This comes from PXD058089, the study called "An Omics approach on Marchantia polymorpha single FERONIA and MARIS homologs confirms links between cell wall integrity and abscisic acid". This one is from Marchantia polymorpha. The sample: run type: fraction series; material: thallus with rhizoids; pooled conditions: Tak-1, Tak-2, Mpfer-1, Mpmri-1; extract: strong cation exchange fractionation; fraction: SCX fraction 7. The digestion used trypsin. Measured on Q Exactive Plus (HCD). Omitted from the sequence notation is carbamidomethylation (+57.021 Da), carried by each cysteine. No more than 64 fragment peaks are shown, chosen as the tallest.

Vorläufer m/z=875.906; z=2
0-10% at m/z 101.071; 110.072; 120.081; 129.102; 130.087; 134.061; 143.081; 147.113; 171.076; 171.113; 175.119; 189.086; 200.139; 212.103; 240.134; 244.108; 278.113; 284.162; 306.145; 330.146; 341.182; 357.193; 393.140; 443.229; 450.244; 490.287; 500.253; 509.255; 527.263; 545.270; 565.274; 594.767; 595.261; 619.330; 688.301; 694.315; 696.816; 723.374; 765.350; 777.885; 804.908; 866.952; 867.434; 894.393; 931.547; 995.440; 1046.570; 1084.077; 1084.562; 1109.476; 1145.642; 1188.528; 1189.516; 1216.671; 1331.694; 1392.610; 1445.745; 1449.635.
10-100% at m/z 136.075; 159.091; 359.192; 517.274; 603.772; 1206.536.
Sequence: STLGWPNTEAEDFQR - 99%
PTMs: none | Calculated mass: 1749.7958 Da | Organism: Marchantia polymorpha | Neutral mass: 1749.797 Da | Specificity: one end was not made by the enzyme
What each peak is:
1206.536	y10
603.772	y10(2+)
517.274	a5
159.091	W immonium
359.192	b4
1449.635	y12
175.119	y1
765.350	y6
545.270	b5
696.816	y11(2+)
450.244	y3
1189.516	y10-NH3
284.162	b3-H2O
594.767	y10-H2O(2+)
1109.476	y9
341.182	b4-H2O
120.081	F immonium
995.440	y8
189.086	b2
565.274	y4
1188.528	y10-H2O
357.193	internal-LGW
595.261	y10-NH3(2+)
244.108	internal-GW
1392.610	y11
212.103	internal-PN
171.113	internal-LG
527.263	b5-H2O
894.393	y7
101.071	Q immonium
688.301	y11-NH3(2+)
694.315	y5
171.076	b2-H2O